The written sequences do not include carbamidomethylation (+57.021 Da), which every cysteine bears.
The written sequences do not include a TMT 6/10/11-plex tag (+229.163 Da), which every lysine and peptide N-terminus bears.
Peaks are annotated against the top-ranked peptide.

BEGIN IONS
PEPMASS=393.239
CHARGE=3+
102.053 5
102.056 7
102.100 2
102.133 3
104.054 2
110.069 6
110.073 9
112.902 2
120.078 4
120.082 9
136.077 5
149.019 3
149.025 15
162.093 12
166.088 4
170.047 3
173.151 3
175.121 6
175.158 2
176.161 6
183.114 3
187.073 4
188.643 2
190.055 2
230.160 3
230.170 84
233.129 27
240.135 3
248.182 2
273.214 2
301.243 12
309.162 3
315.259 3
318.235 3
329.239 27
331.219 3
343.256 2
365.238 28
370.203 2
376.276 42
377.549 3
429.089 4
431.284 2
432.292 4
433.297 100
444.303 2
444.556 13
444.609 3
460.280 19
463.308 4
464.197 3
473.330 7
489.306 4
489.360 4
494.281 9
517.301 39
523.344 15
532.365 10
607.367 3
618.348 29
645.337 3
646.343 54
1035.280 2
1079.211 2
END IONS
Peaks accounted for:
102.056 imm(E)
104.054 imm(M)
187.073 int GE
188.643 y1²⁺
230.170 intact tag
301.243 a1
329.239 b1
376.276 y1
433.297 y2
460.280 b2
489.306 a3
517.301 b3
532.365 y3
618.348 a4
646.343 b4
Best match: VMGEVGK
P(correct): 0.99
Matched intensity: 62%; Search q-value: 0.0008; From protein: ATP-citrate synthase (Acly, P16638); Location: 390-396

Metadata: Taxonomy: Rattus norvegicus. Sample conditions: strain: INS-1E; material: cell lysate; medium: Krebs-Ringer bicarbonate HEPES buffer; multiplexed conditions: high glucose 16.7 mM and low glucose 2.5 mM at 5, 30 and 60 min. The protease used was trypsin. The instrument used was LTQ Orbitrap Elite.